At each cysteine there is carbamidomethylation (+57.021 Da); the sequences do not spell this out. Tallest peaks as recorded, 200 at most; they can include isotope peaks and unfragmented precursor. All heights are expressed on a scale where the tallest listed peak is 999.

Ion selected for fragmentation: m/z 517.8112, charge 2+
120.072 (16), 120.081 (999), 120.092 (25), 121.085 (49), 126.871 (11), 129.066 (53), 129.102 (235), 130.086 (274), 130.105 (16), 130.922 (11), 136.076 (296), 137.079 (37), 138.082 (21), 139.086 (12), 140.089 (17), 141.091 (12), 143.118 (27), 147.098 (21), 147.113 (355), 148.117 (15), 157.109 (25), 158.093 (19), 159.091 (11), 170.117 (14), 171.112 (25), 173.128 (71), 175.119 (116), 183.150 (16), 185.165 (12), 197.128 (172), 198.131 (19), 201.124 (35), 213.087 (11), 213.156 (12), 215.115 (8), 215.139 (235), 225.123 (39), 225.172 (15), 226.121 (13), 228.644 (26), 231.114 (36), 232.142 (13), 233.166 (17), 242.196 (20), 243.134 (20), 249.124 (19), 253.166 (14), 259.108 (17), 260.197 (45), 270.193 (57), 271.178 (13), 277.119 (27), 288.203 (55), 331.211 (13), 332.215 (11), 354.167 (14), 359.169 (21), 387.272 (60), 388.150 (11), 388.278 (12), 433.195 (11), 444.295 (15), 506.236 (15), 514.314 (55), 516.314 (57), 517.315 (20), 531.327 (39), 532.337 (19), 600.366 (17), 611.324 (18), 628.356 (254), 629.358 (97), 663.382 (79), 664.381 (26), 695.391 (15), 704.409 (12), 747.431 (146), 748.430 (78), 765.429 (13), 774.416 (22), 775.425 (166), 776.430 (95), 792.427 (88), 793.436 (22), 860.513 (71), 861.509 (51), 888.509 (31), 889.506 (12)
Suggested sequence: RLPFNFIK - 95%
Elemental formula: C51H79N13O10; Calculated mass: 1033.6073 Da; Bonds covered: 5 of 7; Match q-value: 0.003; Neutral mass: 1033.608 Da
Labelled peaks:
120.081,imm F
121.085,imm F M+1
129.102,y1-H2O
130.086,y1-NH3
130.105,y1-H2O M+1
147.113,y1
148.117,y1 M+1
242.196,a2
253.166,b2-NH3
260.197,y2
270.193,b2
359.169,int PFN
506.236,int PFNF
514.314,b4
611.324,b5-NH3
628.356,b5
629.358,b5 M+1
747.431,a6
748.430,a6 M+1
765.429,y6
775.425,b6
776.430,b6 M+1
860.513,a7
861.509,a7 M+1
888.509,b7
889.506,b7 M+1

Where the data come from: The proteins underwent trypsin digestion. Spectra were acquired by HCD fragmentation; the instrument was Q Exactive HF.